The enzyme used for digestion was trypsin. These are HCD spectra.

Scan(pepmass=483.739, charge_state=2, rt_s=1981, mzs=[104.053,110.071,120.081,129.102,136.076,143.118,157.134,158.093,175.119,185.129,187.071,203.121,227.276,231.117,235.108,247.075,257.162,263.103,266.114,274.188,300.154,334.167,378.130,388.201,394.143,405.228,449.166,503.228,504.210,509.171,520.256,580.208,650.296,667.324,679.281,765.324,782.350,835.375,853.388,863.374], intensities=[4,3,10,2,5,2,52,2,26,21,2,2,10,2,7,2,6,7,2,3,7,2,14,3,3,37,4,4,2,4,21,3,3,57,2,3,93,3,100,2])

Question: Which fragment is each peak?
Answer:
175.119	y1 +R
274.188	y2 +V
405.228	y3 +M
520.256	y4 +D
667.324	y5 +F
334.167	y5^2
782.350	y6 +D
853.388	y7 +A
185.129	b2 +IA
300.154	b3 +D
158.093	y1-NH3
257.162	y2-NH3
388.201	y3-NH3
503.228	y4-NH3
650.296	y5-NH3
765.324	y6-NH3
835.375	y7-H2O
157.134	a2
187.071	int(AD)
203.121	int(MV-CO)
231.117	int(MV)
235.108	int(DF-CO)
247.075	int(DM)
263.103	int(DF)
378.130	int(DFD)
394.143	int(FDM)
449.166	int(ADFD)
509.171	int(DFDM)
104.053	immonium M
120.081	immonium F

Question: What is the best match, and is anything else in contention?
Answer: IADFDMVR
Conf.: 99%

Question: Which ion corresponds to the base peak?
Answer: The annotation at m/z 853.388 is y7, which stands for the last 7 residues (ADFDMVR), charge 1+.

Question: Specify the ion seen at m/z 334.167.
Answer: The signal at m/z 334.167 is annotated y5^2: the last 5 residues (FDMVR), charge 2+.

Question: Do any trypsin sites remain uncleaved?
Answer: Zero.

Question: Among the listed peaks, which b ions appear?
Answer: b2 and b3.